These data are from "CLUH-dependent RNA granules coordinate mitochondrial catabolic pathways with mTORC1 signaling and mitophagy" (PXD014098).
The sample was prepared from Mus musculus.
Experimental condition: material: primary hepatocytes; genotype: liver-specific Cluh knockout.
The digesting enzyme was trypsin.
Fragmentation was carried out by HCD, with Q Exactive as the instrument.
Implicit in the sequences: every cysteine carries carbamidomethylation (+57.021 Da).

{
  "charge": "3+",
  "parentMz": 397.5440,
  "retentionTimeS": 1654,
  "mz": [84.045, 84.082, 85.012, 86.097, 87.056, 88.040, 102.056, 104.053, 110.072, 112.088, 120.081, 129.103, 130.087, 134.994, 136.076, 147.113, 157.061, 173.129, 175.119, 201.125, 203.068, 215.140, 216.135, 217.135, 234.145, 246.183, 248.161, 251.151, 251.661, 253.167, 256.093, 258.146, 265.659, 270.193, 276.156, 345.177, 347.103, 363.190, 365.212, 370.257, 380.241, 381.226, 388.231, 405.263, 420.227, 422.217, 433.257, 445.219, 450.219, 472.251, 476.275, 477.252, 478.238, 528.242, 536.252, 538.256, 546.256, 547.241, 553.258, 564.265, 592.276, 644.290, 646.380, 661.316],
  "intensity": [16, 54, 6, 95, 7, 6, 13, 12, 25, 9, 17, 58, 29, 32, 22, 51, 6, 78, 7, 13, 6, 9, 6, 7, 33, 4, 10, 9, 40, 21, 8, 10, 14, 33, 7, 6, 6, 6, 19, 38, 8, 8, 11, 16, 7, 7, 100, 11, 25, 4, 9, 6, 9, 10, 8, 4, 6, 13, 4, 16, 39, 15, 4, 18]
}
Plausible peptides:
- LRYPPNSESK [very strong, 99%]
Modified residues: none
Intensity explained: 57%
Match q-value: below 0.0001
Measured neutral mass: 1189.610 Da
Residues the ladder does not order: L1-R2
Ions assigned: 433.257 (b(3)), 86.097 (immonium L/I), 129.103 (y(1)-H2O), 84.082 (immonium K-NH3), 147.113 (y(1)), 234.145 (y(2)), 270.193 (b(2)), 130.087 (y(1)-NH3), 450.219 (y(4)), 136.076 (immonium Y), 253.167 (b(2)-NH3), 661.316 (y(6)), 405.263 (a(3)), 564.265 (y(5)), 84.045 (immonium E-H2O), 644.290 (y(6)-NH3), 265.659 (b(4)++), 102.056 (immonium E), 547.241 (y(5)-NH3), 112.088 (immonium R-NH3), 217.135 (b(3)++), 87.056 (immonium N), 216.135 (y(2)-H2O), 546.256 (y(5)-H2O), 363.190 (y(3)), 345.177 (y(3)-H2O)